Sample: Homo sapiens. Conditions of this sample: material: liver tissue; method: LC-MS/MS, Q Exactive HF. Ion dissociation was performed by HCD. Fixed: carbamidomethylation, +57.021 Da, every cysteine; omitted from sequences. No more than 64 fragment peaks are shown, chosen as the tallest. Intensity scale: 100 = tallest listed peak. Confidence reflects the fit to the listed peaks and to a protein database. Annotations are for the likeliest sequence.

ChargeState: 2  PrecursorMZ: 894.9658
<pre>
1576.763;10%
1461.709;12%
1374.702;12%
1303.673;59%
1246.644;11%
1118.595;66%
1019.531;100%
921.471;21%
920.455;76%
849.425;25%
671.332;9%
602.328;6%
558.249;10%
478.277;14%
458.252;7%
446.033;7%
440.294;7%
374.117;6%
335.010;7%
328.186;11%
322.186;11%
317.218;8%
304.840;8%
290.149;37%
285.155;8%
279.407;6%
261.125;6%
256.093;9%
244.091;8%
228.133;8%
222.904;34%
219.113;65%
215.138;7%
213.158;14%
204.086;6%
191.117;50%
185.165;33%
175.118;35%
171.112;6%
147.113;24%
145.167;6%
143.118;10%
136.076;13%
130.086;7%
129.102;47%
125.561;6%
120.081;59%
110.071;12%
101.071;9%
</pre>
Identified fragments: [(101.071, "Imm-Q"), (120.081, "Imm-F"), (143.118, "internal-VA-CO"), (171.112, "internal-VA"), (175.118, "y1+"), (185.165, "a2+"), (213.158, "b2+"), (228.133, "internal-QV"), (285.155, "internal-GQV"), (322.186, "y2+"), (328.186, "b3+"), (478.277, "y4+"), (671.332, "b7+"), (849.425, "y7+"), (920.455, "y8+"), (1019.531, "y9+"), (1118.595, "y10+"), (1246.644, "y11+"), (1303.673, "y12+"), (1374.702, "y13+"), (1576.763, "y15+")]
Possible peptides: {"LVDSAGQVVANQEGVFR": 0.99}
PTMs: none | Elemental formula: C77H125N23O26 | Calculated monoisotopic mass: 1787.9166 Da | Source protein: Phosphatidylinositol-3-phosphatase SAC1 (SACM1L, Q9NTJ5) | Precursor neutral mass: 1787.917 Da | Order taken from the database: L1-V2, N11-E13, G14-V15